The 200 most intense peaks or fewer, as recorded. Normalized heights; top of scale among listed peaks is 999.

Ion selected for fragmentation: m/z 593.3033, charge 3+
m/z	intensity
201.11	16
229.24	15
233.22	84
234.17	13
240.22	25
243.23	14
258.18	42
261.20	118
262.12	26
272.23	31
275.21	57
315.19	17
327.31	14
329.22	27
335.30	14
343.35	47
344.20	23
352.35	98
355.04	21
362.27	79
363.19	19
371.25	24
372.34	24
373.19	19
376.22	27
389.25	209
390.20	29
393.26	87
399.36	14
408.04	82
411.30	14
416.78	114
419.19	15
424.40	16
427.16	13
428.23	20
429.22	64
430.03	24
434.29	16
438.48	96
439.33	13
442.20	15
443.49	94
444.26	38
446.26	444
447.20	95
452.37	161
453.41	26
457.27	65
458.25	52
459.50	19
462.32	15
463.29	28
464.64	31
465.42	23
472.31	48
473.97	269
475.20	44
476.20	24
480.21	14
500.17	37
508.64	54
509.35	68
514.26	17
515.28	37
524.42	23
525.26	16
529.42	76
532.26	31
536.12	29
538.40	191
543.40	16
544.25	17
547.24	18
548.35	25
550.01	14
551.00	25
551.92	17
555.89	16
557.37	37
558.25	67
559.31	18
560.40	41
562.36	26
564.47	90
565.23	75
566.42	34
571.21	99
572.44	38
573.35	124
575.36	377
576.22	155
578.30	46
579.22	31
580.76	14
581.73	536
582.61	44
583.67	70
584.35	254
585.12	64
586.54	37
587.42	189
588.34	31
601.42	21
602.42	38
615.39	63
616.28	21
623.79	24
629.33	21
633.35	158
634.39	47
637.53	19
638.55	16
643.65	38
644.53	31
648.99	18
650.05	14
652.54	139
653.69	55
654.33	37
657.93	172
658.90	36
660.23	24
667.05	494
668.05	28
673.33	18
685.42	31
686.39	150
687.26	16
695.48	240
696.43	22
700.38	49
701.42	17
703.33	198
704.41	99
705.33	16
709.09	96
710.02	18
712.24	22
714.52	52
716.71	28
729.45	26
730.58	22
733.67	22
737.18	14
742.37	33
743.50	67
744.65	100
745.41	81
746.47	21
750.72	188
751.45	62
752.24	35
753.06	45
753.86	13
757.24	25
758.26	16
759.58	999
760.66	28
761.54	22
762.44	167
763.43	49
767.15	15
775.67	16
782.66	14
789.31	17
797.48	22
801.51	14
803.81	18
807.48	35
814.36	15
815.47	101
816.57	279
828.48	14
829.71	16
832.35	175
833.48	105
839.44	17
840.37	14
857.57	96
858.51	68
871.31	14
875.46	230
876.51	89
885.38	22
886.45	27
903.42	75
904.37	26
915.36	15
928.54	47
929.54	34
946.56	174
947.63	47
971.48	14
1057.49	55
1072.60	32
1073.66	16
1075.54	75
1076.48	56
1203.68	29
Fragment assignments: 233.22 a2, 261.20 b2, 275.21 y2, 352.35 y6++, 362.27 b3, 363.19 b3 iso1, 389.25 y3, 390.20 y3 iso1, 416.78 y7++, 438.48 b8++, 446.26 y4, 447.20 y4 iso1, 452.37 y8++, 457.27 b4-H2O, 473.97 b9++, 532.26 b5, 538.40 b10++, 564.47 y10-H2O++, 573.35 y10++, 575.36 y5, 576.22 y5 iso1, 587.42 prec-H2O+++, 633.35 b6, 634.39 b6 iso1, 652.54 y12++, 657.93 b12-H2O++, 667.05 b12++, 686.39 b13-H2O++ or y6-NH3, 695.48 b13++, 703.33 y6, 704.41 y6 iso1, 709.09 y13++, 759.58 y14++, 762.44 b7, 763.43 b7 iso1, 816.57 b15++, 832.35 y7, 833.48 y7 iso1, 875.46 b8, 876.51 b8 iso1, 903.42 y8, 904.37 y8 iso1, 946.56 b9, 947.63 b9 iso1, 1075.54 b10, 1076.48 b10 iso1, 1203.68 b11
Likeliest peptide: FITLGTEIAEQEGNQK, probability 0.99
PTMs: none
Elemental formula: C77H124N20O28
Mass error: -0.7 ppm
Share of listed intensity explained: 57%
Bond coverage: 14 of 15
Species: Mus musculus
Residues whose order the peaks leave open: F1-I2

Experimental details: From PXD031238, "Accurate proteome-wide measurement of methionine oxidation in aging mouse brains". The sample comes from Mus musculus. Recorded for this sample: strain: C57BL/6; material: brain cortex. The protease here was trypsin. Which instrument and fragmentation? Orbitrap Fusion Lumos and CID. The fragment scans are low resolution (about ±0.5 m/z).